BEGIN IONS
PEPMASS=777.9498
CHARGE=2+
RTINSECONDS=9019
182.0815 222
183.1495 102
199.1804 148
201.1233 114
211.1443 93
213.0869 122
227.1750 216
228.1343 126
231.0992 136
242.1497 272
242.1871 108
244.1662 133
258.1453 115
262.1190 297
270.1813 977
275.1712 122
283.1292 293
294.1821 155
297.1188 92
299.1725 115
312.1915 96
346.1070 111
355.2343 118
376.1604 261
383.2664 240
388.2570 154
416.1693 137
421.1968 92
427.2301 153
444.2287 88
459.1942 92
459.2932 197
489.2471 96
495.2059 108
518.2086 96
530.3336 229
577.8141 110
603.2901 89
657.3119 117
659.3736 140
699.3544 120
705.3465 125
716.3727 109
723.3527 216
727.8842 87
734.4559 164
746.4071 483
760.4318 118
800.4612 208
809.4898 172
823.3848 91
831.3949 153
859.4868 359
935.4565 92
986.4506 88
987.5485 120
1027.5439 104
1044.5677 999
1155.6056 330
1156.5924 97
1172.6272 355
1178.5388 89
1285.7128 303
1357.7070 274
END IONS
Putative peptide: (+43.01)-LILQGQLSEAALQK
Estimated confidence: 99%
Next best: none close
Precursor error: +4.7 ppm | Intensity explained: 57% | Backbone bonds with an ion: 11 of 13 | From protein: Ganglioside-induced differentiation-associated protein 2 (GDAP2, Q9NXN4) | Location: 300-313 | Organism: Homo sapiens | Measured neutral mass: 1553.885 Da | Residues whose order the peaks leave open: L1-I2, Q13-K14
Annotated peaks:
1044.5677	y10+
270.1813	b2+
746.4071	y7+
859.4868	y8+
1172.6272	y11+
1155.6056	y11-NH3+
1285.7128	y12+
242.1497	internal LQ
383.2664	b3+
530.3336	y5+
227.1750	internal IL
459.2932	y4+
809.4898	b7+
388.2570	y3+
427.2301	internal LQGQ
199.1804	internal IL-CO
659.3736	y6+
275.1712	y2+
987.5485	y9+
355.2343	internal ILQ
258.1453	y2-NH3+
299.1725	internal LQG
201.1233	internal LS
577.8141	y11-H2O++
242.1871	a2+
1027.5439	y10-NH3+

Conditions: The material is from Homo sapiens. Sample conditions: run type: fraction series; material: cell lysate tryptic digest; method: 2D SCX-RP UHPLC-MS/MS, long gradients; fraction: SCX flow-through. The peptides result from digestion with trypsin. Fragmentation | HCD.